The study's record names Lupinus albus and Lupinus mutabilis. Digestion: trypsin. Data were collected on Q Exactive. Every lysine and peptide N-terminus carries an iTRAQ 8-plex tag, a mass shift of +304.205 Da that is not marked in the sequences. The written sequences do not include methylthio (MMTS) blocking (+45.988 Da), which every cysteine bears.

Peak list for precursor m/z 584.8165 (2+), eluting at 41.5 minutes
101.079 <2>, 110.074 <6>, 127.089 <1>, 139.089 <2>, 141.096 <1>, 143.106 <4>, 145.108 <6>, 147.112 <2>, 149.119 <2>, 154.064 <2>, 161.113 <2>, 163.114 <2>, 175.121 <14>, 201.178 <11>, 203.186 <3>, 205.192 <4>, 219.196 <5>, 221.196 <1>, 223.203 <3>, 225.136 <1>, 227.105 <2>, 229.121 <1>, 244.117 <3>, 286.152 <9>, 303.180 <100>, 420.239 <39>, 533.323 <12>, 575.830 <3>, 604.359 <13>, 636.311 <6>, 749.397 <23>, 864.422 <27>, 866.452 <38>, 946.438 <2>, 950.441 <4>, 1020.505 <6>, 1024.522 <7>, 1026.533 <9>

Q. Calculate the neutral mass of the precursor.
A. Neutral mass = 2 × (m/z − 1.00728) = 1167.618 Da.

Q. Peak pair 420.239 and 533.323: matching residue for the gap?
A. The observed gap, 113.084, agrees with the residue mass of leucine or isoleucine (L/I), 113.084.

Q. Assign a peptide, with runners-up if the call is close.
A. DIAFDQR
Conf.: 90%

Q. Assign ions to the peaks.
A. 175.121 [y1]; 286.152 [y2-NH3]; 303.180 [y2]; 420.239 [b1]; 533.323 [b2]; 604.359 [b3]; 636.311 [y5]; 749.397 [y6]; 866.452 [b5]

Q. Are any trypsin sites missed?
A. Missed cleavages: none.

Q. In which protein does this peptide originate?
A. RuBisCO large subunit-binding protein subunit alpha (Lalb_Chr19g0137081, A0A6A4NV51, Lupinus albus), residues 50 to 56; it is shared, with other genes numbering 1.

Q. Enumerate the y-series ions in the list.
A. y1, y2, y5 and y6.